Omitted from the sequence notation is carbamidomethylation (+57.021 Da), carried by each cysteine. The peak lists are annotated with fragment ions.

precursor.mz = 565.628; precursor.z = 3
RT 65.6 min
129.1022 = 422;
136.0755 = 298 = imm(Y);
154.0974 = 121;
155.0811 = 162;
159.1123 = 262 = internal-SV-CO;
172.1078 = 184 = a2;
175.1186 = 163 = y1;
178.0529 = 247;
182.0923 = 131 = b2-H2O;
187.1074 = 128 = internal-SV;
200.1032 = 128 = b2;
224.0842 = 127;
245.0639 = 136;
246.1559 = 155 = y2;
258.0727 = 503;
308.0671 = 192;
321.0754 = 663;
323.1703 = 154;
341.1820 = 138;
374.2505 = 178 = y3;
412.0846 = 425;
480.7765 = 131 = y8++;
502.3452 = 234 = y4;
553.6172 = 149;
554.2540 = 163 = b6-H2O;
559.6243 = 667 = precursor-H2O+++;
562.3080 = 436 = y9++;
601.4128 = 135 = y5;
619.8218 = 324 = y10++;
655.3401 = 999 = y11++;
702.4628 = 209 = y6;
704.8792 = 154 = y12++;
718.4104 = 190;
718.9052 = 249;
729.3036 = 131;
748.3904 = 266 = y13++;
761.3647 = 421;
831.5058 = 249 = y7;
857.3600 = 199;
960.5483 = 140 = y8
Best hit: QASVADYEETVKKAR, secure, 99%
Modifications: none | Chemical formula: C72H119N21O26 | Monoisotopic mass: 1693.8635 Da | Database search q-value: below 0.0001 | Taxon: Homo sapiens | Measured neutral mass: 1693.862 Da | Order not shown by the fragments: Q1-A2

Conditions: The study covers Homo sapiens and Mus musculus. Proteolytic enzyme: trypsin. Analysis was carried out on Q Exactive.